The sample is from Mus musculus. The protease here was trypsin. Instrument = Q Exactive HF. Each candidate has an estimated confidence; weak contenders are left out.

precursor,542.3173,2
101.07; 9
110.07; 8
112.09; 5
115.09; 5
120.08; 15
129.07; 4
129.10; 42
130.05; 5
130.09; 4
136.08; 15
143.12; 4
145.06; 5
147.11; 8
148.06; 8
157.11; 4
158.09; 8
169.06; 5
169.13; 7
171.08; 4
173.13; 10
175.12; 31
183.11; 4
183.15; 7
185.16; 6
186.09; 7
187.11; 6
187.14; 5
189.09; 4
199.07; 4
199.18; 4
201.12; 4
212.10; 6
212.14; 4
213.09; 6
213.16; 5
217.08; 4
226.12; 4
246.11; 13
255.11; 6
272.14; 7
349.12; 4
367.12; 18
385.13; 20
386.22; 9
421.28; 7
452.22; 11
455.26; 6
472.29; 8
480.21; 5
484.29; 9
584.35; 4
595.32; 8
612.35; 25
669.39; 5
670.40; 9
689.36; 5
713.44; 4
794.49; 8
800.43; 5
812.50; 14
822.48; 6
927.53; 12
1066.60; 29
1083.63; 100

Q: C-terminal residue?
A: Arginine (R).

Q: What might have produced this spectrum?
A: RDVLQPLSR, probability 0.99

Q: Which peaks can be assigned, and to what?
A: 101.07 is immonium Q; 112.09 is immonium R-NH3; 157.11 is y1-H2O; 158.09 is y1-NH3; 175.12 is y1; 255.11 is b2-NH3; 272.14 is b2; 455.26 is b8 2+; 472.29 is y4; 484.29 is b4; 584.35 is a5; 595.32 is b5-NH3; 612.35 is b5; 713.44 is y6; 794.49 is y7-H2O; 812.50 is y7; 822.48 is b7; 927.53 is y8; 1083.63 is parent

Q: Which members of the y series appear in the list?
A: y1, y4, y6, y7 and y8.